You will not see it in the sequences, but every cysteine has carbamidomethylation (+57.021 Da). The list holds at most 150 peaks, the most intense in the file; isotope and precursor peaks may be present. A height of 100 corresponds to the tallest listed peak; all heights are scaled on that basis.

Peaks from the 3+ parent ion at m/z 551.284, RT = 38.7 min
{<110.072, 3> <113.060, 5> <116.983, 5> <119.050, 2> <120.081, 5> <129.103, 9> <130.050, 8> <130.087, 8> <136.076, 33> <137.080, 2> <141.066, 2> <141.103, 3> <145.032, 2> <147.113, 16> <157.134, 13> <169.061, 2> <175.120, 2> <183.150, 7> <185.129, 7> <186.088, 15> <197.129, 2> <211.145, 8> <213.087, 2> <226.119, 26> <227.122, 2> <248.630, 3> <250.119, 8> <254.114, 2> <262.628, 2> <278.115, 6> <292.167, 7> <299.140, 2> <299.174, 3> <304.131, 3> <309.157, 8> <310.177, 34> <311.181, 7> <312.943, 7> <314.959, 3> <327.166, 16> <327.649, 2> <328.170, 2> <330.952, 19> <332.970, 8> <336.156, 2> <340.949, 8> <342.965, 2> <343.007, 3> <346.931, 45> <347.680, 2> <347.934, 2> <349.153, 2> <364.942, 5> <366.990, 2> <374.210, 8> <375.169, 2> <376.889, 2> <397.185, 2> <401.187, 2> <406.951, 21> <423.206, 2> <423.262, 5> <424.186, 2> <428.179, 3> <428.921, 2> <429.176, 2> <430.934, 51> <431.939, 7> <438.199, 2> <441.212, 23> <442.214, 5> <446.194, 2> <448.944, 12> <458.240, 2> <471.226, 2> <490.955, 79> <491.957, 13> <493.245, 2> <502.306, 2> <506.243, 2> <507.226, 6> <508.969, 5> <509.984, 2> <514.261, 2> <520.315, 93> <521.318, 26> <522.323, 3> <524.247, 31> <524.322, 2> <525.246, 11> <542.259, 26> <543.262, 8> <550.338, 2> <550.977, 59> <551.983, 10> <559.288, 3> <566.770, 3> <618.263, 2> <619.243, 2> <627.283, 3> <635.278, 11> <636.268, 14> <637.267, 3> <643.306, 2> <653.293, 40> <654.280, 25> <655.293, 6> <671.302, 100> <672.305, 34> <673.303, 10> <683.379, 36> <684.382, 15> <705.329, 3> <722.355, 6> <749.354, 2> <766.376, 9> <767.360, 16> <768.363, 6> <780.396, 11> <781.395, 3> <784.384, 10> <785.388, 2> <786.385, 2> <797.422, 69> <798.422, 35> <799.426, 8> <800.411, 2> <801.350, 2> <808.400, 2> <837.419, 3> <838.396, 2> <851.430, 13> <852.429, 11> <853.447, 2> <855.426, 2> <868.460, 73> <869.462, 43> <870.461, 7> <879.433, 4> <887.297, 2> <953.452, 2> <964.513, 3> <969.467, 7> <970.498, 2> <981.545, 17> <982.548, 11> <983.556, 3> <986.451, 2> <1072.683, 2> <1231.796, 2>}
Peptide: PQTNTEIANYPIYK (confidence 0.99)
Chemical formula: C75H114N18O24
Intensity explained: 67%
Protein: Rab GTPase-activating protein 1 (RABGAP1, Q9Y3P9)
Residues: 201-214
Organism: Homo sapiens
Stretches of unproven order: P1-Q2
Peaks accounted for: 147.113 y1 | 310.177 y2 | 423.262 y3 | 520.315 y4 | 683.379 y5 | 797.422 y6 | 868.460 y7 | 981.545 y8 | 226.119 b2 | 327.166 b3 | 441.212 b4 | 542.259 b5 | 671.302 b6 | 784.384 b7 | 855.426 b8 | 969.467 b9 | 129.103 y1-H2O | 130.087 y1-NH3 | 292.167 y2-H2O | 502.306 y4-H2O | 780.396 y6-NH3 | 851.430 y7-NH3 | 964.513 y8-NH3 | 309.157 b3-H2O | 424.186 b4-NH3 | 524.247 b5-H2O | 653.293 b6-H2O | 654.280 b6-NH3 | 766.376 b7-H2O | 767.360 b7-NH3 | 837.419 b8-H2O | 838.396 b8-NH3 | 299.174 a3 | 514.261 a5 | 643.306 a6 | 157.134 internal IA-CO | 183.150 internal PI-CO | 185.129 internal IA | 186.088 internal AN | 211.145 internal PI | 250.119 internal NY-CO | 278.115 internal NY | 349.153 internal ANY | 374.210 internal YPI | 375.169 internal NYP | 136.076 imm. Y | 137.080 imm. Y M+1 | 227.122 b2 M+1 | 311.181 y2 M+1 | 328.170 b3 M+1 | 442.214 b4 M+1 | 521.318 y4 M+1 | 522.323 y4 M+2 | 525.246 b5-H2O M+1 | 543.262 b5 M+1 | 672.305 b6 M+1 | 673.303 b6 M+2 | 684.382 y5 M+1 | 768.363 b7-NH3 M+1 | 781.395 y6-NH3 M+1 | 785.388 b7 M+1 | 786.385 b7 M+2 | 798.422 y6 M+1 | 799.426 y6 M+2 | 852.429 y7-NH3 M+1 | 869.462 y7 M+1 | 870.461 y7 M+2 | 982.548 y8 M+1 | 983.556 y8 M+2

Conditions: This sample is of Homo sapiens origin. Fragmentation = HCD.